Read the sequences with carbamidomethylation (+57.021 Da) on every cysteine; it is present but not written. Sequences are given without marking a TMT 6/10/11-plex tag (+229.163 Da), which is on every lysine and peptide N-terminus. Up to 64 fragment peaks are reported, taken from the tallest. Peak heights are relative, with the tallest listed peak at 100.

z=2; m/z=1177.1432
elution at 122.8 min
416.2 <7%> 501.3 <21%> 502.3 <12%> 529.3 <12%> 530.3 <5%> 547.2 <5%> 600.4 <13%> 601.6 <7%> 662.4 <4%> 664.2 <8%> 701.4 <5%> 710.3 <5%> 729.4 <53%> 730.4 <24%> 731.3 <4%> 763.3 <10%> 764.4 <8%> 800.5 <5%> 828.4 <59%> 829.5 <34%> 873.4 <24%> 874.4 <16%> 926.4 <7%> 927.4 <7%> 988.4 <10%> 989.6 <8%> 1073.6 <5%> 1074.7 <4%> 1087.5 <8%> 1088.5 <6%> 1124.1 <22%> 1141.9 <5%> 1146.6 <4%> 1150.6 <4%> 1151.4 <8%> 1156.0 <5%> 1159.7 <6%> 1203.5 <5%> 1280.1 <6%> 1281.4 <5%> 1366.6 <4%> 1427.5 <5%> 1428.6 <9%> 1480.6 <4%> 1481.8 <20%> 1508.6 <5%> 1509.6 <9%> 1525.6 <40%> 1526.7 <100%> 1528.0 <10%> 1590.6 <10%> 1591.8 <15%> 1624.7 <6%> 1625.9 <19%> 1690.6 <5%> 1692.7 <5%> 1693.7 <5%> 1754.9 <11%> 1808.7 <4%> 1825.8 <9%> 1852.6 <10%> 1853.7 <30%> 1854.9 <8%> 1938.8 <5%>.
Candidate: SVLAEVPNQVVDYYNGK [very high, 99%]
Modifications: only the fixed ones
Calculated mass: 2352.2731 Da
Error: -0.5 ppm
Explained intensity: 49%
From protein: Copine-4 (Cpne4, Q8BLR2)
Location: 522-538
Protein's organism: Mus musculus
Measured neutral mass: 2352.272 Da
Residues whose order the peaks leave open: S1-L3, N8-V10, N15-K17
Peak assignments: y3 +NGK 547.2 | y4 +Y 710.3 | y5 +Y 873.4 | y6 +D 988.4 | y7 +V 1087.5 | y10 +NQV 1428.6 | y11 +P 1525.6 | y11 2+ 763.3 | y12 +V 1624.7 | b3 +SVL 529.3 | b4 +A 600.4 | b5 +E 729.4 | b6 +V 828.4 | b12 1480.6 | y11-NH3 1508.6 | b9-NH3 1150.6 | b13-H2O 1625.9 | a3 501.3 | a5 701.4 | a6 800.5 | b5 isotope 730.4 | b6 isotope 829.5 | y5 isotope 874.4 | y7 isotope 1088.5

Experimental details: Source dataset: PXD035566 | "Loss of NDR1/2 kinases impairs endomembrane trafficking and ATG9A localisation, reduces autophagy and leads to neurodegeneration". The biological material was derived from Mus musculus. Sample details: strain: C57BL/6J background; material: hippocampus; time: postnatal day 20; extract: total proteome (phospho-enrichment flow-through), high-pH reversed-phase fraction; tmt mix: 5 control and 5 Ndr1/2 double knockout hippocampi; fraction: high-pH fraction 4. The peptides result from digestion with trypsin. The peptide ions were fragmented by CID; the mass spectrometer was Orbitrap Eclipse. Fragment m/z values are accurate only to about 0.5.